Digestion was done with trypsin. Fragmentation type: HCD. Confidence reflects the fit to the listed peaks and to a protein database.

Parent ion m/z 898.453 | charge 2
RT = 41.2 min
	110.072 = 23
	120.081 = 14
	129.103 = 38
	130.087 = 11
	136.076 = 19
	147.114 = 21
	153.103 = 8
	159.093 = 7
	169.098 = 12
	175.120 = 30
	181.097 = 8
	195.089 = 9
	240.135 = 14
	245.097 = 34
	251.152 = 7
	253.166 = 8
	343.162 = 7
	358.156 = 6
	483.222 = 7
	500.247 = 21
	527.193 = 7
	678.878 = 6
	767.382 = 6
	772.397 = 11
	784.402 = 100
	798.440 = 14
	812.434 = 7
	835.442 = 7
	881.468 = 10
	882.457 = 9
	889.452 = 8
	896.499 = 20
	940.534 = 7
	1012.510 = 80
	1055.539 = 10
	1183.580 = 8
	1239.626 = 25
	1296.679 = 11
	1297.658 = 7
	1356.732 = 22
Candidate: LRDDIGINDPYVSYR
Probability correct: 90%
Calculated monoisotopic mass: 1794.8901 Da
Intensity explained: 43%
Precursor neutral mass: 1794.891 Da
Stretches of unproven order: L1-D4, G6-D9, P10-Y14
What each peak is: y1 = 175.120 | y6 = 784.402 | y10 = 1183.580 | b4 = 500.247 | b9 = 1012.510 | y6-NH3 = 767.382 | b2-NH3 = 253.166 | b4-NH3 = 483.222 | precursor-H2O 2+ = 889.452 | internal IND = 343.162 | imm(Y) = 136.076